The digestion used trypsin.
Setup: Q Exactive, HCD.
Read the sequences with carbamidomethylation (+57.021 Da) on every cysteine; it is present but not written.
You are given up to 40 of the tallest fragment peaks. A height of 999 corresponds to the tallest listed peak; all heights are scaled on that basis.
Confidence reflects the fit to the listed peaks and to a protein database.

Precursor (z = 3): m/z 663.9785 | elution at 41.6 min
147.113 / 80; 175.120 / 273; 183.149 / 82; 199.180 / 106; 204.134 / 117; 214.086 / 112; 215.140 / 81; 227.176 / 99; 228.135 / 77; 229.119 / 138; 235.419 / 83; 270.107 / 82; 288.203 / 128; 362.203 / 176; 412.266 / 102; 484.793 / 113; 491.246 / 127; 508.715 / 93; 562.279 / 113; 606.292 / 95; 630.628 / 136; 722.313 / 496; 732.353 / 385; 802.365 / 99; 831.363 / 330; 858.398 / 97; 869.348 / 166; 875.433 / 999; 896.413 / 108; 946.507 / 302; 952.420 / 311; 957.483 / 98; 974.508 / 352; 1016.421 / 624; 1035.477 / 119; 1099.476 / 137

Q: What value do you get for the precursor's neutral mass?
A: 1988.914 Da, which is the difference m/z − 1.00728 multiplied by 3.

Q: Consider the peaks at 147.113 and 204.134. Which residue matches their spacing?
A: Measured gap 57.021 versus residue mass 57.021: a match to glycine (G).

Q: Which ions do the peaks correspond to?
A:
* 147.113 = y1 +K
* 204.134 = y2 +G
* 362.203 = y4 +GT
* 491.246 = y5 +E
* 562.279 = y6 +A
* 722.313 = y7 +C
* 869.348 = y8 +M[Oxidation]
* 1016.421 = y9 +F
* 508.715 = y9^2+
* 412.266 = b4
* 875.433 = b8
* 974.508 = b9 +V
* 952.420 = y9-CH4SO
* 957.483 = b9-NH3
* 946.507 = a9

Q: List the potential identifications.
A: GRVVYENGVFM[Oxidation]CAEGTGK [0.99]